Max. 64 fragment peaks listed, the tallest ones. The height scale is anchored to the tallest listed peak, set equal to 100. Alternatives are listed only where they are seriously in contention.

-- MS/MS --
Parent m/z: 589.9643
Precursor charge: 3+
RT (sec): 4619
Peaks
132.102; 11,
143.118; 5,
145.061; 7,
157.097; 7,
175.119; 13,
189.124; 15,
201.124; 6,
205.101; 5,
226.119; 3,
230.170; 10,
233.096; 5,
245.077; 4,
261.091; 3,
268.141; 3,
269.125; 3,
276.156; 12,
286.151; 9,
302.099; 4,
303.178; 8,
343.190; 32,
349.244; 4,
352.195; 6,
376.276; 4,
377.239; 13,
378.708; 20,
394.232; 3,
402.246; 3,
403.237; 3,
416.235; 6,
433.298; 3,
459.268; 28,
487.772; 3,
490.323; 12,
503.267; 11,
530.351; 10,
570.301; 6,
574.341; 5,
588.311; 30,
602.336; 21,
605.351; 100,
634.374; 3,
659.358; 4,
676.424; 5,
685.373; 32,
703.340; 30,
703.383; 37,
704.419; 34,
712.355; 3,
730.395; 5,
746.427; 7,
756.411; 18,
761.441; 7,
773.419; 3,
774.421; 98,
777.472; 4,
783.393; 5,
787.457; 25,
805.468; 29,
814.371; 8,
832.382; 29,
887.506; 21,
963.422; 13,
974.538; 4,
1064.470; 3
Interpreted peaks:
- b3, 605.351
- b4, 704.419
- y5, 588.311
- y6, 703.340
- b5, 805.468
- y7, 832.382
- y4, 459.268
- b5-H2O, 787.457
- b1, 377.239
- y8, 963.422
- y1, 175.119
- b2, 490.323
- tag ion, 230.170
- y2-NH3, 286.151
- y7-H2O, 814.371
- y2, 303.178
- internal GV, 157.097
- y5-H2O, 570.301
- internal VT, 201.124
- internal TM-CO, 205.101
- internal TM, 233.096
- a4, 676.424
- internal ED, 245.077
- a1, 349.244
- a5, 777.472
- internal DEG, 302.099
- internal ME, 261.091
- y3, 402.246
- y9, 1064.470
Best match: [TMT6plex]-FIDVTMEDEGVQR, confident
Modified residues: a TMT 6/10/11-plex tag on the N-terminus | Chemical formula: C73[13C]4H123N18[15N]O26S | Theoretical neutral mass: 1766.8712 Da | Precursor mass error: -0.1 ppm | Observed mass: 1766.871 Da

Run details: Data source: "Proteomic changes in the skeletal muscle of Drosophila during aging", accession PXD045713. The specimen is from Drosophila melanogaster. Experimental condition: run type: fraction series; strain: w1118; material: thorax (skeletal muscle), male; mixed conditions: age 1 week and 8 weeks; fraction: 14. The proteins underwent trypsin digestion. Precursors were fragmented using HCD; instrument: Orbitrap Fusion.